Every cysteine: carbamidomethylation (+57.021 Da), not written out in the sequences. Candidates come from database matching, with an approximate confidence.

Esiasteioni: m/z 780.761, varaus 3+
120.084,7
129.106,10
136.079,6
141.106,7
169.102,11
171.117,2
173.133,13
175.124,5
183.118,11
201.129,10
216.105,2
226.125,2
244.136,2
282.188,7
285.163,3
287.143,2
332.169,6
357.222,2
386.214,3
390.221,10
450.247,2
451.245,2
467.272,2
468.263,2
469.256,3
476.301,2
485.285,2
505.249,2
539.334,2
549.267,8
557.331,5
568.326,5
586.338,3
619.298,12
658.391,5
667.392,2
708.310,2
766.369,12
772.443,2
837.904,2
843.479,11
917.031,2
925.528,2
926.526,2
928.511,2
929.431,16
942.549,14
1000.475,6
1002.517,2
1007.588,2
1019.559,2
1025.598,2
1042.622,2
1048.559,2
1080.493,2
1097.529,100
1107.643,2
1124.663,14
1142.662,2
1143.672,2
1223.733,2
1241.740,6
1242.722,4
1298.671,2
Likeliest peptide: LGQPVKHAVITVPAYFNDSQR
ID confidence: 60%
Peak identities:
1019.559	b19++
1080.493	y9-NH3

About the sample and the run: The biological source of the sample is Homo sapiens. How were the ions fragmented? By HCD.